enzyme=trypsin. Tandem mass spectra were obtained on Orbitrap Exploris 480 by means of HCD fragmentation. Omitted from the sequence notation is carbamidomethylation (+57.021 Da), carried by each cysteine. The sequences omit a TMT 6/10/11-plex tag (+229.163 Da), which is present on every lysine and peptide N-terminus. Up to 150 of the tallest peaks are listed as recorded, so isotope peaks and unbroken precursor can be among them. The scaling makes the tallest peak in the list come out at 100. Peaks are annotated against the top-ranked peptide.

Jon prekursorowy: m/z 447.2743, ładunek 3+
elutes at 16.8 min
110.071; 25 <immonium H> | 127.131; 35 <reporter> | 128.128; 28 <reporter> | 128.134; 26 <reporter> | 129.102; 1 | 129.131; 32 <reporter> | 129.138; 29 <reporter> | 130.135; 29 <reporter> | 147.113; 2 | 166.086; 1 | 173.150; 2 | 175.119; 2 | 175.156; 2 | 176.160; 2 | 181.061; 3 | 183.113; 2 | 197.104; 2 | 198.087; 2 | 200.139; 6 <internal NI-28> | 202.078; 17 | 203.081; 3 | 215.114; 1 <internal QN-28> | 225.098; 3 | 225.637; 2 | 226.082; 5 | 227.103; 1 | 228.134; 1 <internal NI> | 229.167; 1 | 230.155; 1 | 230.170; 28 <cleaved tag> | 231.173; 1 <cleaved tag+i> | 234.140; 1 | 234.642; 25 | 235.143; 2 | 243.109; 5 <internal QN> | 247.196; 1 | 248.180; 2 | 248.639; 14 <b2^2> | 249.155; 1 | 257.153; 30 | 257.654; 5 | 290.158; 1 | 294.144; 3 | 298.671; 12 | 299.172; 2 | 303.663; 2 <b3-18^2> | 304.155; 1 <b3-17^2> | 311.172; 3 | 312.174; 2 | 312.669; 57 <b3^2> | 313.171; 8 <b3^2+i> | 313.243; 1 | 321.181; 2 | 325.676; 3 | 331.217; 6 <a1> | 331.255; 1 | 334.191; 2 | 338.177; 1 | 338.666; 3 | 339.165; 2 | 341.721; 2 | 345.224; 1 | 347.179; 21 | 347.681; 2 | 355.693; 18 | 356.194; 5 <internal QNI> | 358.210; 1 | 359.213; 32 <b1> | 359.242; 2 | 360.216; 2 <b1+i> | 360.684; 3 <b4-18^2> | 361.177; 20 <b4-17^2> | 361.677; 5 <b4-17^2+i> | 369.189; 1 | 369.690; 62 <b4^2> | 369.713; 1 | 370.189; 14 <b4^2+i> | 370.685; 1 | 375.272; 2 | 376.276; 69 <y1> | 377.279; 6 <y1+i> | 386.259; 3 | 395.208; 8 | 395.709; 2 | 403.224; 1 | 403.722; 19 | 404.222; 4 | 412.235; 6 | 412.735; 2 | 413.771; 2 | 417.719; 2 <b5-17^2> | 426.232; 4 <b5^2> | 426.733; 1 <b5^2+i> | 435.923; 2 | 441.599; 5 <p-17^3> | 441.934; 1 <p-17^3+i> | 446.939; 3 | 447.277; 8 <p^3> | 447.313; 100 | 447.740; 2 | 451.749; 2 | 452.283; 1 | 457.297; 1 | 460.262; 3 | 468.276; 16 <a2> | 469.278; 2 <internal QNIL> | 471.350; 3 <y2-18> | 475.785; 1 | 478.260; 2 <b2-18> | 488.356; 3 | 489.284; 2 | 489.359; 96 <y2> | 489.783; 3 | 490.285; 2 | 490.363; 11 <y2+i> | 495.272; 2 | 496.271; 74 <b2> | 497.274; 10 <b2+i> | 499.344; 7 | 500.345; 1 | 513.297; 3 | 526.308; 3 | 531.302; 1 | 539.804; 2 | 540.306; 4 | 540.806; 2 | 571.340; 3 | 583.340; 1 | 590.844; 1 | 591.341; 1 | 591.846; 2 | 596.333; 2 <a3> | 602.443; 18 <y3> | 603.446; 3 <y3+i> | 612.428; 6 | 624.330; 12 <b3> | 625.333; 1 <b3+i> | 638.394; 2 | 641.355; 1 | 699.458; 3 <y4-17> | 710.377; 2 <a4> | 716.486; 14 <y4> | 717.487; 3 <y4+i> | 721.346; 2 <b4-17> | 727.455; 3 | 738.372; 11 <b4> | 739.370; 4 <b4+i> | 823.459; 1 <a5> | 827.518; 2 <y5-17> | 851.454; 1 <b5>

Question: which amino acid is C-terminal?
Lysine, K.

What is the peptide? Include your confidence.
EHQNILK
Reliability: 99%